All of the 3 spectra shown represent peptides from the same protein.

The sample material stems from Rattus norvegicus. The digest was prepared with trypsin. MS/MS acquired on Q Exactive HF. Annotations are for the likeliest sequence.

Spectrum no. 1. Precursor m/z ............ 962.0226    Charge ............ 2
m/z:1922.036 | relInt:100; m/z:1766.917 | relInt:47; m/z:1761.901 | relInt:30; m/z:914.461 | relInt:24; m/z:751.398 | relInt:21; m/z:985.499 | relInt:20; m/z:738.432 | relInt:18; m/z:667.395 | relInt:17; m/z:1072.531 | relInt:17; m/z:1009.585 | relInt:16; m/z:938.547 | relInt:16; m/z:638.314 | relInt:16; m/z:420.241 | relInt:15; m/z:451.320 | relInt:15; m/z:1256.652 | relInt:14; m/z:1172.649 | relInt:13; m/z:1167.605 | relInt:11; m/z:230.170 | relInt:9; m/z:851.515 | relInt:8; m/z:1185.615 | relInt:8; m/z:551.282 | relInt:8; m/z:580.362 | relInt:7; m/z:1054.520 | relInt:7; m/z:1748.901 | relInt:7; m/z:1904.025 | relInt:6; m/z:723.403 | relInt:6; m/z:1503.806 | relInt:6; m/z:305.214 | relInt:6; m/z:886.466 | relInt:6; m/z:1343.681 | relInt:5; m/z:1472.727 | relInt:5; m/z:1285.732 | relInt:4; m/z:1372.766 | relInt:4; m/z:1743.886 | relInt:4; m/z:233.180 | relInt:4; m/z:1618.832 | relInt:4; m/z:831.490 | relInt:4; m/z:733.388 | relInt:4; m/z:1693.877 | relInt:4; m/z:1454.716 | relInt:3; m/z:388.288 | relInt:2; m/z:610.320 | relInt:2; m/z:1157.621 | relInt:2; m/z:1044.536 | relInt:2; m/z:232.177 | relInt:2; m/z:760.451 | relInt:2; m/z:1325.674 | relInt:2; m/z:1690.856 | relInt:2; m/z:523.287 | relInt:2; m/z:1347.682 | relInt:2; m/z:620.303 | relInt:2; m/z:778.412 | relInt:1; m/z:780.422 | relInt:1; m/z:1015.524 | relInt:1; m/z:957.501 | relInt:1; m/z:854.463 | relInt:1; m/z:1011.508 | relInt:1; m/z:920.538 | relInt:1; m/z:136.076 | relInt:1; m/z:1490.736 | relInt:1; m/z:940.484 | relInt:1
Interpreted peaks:
- y1, 451.32
- y2, 580.36
- y3, 667.40
- y4, 738.43
- y5, 851.52
- y6, 938.55
- y7, 1009.59
- y8, 1172.65
- y9, 1285.73
- y10, 1372.77
- y11, 1503.81
- b1, 420.24
- b2, 551.28
- b3, 638.31
- b4, 751.40
- b5, 914.46
- b6, 985.50
- b7, 1072.53
- b8, 1185.62
- b9, 1256.65
- b10, 1343.68
- b11, 1472.73
- y6-H2O, 920.54
- b3-H2O, 620.30
- b4-H2O, 733.39
- b7-H2O, 1054.52
- b8-H2O, 1167.61
- b10-H2O, 1325.67
- b11-H2O, 1454.72
- a2, 523.29
- a3, 610.32
- a4, 723.40
- a5, 886.47
- a6, 957.50
- a7, 1044.54
- a8, 1157.62
- Y immonium, 136.08
- tag ion, 305.21
Putative peptide: [TMTpro]-DMSLYASLASEK[TMTpro]
Match probability: 0.99
Could also be: nothing close

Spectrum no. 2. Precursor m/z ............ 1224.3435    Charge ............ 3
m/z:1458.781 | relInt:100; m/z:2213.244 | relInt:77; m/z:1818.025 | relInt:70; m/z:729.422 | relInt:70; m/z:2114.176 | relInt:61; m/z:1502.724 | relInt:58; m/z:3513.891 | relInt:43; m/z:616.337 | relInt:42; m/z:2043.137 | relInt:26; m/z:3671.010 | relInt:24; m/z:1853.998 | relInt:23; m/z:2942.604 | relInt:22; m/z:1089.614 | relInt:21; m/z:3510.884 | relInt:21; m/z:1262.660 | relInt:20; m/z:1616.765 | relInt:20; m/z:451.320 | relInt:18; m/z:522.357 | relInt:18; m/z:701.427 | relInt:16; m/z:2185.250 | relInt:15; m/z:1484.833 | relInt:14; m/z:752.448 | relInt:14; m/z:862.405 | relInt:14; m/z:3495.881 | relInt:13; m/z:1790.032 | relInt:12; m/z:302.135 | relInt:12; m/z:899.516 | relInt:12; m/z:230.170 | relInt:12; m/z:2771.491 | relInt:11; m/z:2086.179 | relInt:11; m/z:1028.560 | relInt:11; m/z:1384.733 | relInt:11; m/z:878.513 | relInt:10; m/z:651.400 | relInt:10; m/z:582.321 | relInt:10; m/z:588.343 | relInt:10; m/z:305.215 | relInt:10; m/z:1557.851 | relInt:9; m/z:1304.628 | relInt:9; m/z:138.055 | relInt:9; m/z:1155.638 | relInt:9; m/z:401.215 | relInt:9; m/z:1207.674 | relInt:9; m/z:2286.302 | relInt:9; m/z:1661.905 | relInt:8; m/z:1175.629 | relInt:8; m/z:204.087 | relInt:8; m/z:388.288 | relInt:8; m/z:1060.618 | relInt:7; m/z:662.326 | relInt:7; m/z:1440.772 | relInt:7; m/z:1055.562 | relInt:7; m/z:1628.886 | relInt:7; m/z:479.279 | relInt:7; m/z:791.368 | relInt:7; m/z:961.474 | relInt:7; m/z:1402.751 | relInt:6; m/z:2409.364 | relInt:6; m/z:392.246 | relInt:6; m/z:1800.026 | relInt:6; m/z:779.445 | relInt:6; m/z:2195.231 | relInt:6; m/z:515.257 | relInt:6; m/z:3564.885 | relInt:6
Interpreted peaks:
- y1, 451.32
- y2, 522.36
- y3, 651.40
- y4, 752.45
- y5, 899.52
- y6, 1028.56
- y7, 1175.63
- y8, 1262.66
- y10, 1458.78
- y11, 1557.85
- y12, 1628.89
- y14, 1854.00
- y15, 2286.30
- y21, 2942.60
- b1, 392.25
- b2, 479.28
- b3, 616.34
- b4, 729.42
- b8, 1155.64
- b11, 1818.03
- b13, 2043.14
- b14, 2114.18
- b15, 2213.24
- b17, 2409.36
- y10-H2O, 1440.77
- b11-H2O, 1800.03
- b15-H2O, 2195.23
- a3, 588.34
- a4, 701.43
- a11, 1790.03
- a14, 2086.18
- a15, 2185.25
- p, 3671.01
- internal-TEA, 302.14
- tag ion, 305.22
Putative peptide: [TMTpro]-SSHLPTEVTEK[TMTpro]PQAVPVSFEFTEAK[TMTpro]
Match probability: 0.99
Could also be: nothing close

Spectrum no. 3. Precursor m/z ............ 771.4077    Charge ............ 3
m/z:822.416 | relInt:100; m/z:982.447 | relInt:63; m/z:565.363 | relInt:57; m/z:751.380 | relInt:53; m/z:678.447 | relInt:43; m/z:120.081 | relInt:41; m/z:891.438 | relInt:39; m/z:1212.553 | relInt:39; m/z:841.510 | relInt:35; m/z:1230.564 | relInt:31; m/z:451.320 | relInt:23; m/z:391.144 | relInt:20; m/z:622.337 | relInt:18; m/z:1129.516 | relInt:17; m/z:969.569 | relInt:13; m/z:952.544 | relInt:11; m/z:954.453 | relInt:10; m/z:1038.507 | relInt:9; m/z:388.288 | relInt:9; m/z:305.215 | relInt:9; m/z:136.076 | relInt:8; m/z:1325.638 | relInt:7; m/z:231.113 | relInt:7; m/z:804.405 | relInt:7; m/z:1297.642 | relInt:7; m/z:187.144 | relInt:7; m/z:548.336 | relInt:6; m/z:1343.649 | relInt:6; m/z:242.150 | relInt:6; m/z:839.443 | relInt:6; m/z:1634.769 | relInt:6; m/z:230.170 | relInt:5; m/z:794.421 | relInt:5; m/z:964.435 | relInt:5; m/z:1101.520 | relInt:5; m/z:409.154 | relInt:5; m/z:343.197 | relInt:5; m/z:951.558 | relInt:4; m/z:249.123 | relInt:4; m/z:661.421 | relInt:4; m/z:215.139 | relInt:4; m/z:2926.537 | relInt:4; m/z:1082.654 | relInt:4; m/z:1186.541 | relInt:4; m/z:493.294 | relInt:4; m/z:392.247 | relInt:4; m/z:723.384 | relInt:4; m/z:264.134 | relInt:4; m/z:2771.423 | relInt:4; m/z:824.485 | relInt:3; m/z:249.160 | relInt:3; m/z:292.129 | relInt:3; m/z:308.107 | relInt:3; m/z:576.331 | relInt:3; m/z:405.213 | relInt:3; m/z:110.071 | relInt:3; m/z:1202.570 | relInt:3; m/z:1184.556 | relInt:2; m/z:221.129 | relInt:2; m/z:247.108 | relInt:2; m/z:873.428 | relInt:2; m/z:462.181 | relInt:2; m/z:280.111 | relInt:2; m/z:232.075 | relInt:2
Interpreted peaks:
- y1, 451.32
- y2, 565.36
- y3, 678.45
- y4, 841.51
- y5, 969.57
- y6, 1082.65
- b1, 392.25
- b2, 493.29
- b3, 622.34
- b4, 751.38
- b5, 822.42
- b6, 982.45
- b7, 1129.52
- b8, 1230.56
- b9, 1343.65
- b11, 1634.77
- y2-NH3, 548.34
- y3-NH3, 661.42
- y4-NH3, 824.49
- y5-NH3, 952.54
- b5-H2O, 804.41
- b6-H2O, 964.44
- b8-H2O, 1212.55
- b9-H2O, 1325.64
- a4, 723.38
- a5, 794.42
- a6, 954.45
- a7, 1101.52
- a8, 1202.57
- internal-TL-CO, 187.14
- internal-TL, 215.14
- internal-FT-CO, 221.13
- internal-FT-H2O, 231.11
- internal-AC[Carbamidomethyl], 232.08
- internal-LQ, 242.15
- internal-FT, 249.12
- internal-QY-CO, 264.13
- internal-C[Carbamidomethyl]F-CO, 280.11
- internal-QY, 292.13
- internal-C[Carbamidomethyl]F, 308.11
- internal-TLQ, 343.20
- internal-C[Carbamidomethyl]FT-H2O, 391.14
- internal-LQY, 405.21
- internal-C[Carbamidomethyl]FT, 409.15
- F immonium, 120.08
- Y immonium, 136.08
- tag ion, 305.22
Putative peptide: [TMTpro]-STEEAC[Carbamidomethyl]FTLQYLNK[TMTpro]
Match probability: 0.99
Could also be: nothing close

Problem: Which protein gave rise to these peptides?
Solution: Microtubule-associated protein 1B (Map1b, P15205).